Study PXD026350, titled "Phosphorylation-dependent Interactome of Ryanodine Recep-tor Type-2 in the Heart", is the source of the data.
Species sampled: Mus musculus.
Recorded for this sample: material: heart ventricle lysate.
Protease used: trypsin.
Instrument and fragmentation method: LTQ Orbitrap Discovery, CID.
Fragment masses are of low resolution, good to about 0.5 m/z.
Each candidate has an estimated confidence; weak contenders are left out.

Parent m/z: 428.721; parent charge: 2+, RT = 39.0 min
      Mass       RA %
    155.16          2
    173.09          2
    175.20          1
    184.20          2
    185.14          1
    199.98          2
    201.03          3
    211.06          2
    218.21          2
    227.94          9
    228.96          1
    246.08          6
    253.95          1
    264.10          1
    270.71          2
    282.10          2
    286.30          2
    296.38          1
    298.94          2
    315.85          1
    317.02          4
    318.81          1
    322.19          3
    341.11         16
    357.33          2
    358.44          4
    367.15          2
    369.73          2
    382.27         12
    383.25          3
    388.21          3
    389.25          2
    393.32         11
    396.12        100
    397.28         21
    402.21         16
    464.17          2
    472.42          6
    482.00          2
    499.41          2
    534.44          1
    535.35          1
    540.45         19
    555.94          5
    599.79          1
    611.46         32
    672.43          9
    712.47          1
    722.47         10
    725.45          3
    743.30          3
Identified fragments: 322.19 = y2 +FR, 393.32 = y3 +A, 540.45 = y4 +F, 611.46 = y5 +A, 246.08 = b2 +[Carbamidomethyl]-ST, 317.02 = b3 +A, 227.94 = b2-H2O
Top hit: [Carbamidomethyl]-STAFAFR
Estimated confidence: probable, 85%
Mods: carbamidomethylation on the N-terminus
Molecular formula: C39H57N11O11
Bond coverage: 4 of 6
Protein: Ryanodine receptor 2 (Ryr2, E9Q401)
Position in protein: 326-332
Taxon: Mus musculus
Neutral mass: 855.427 Da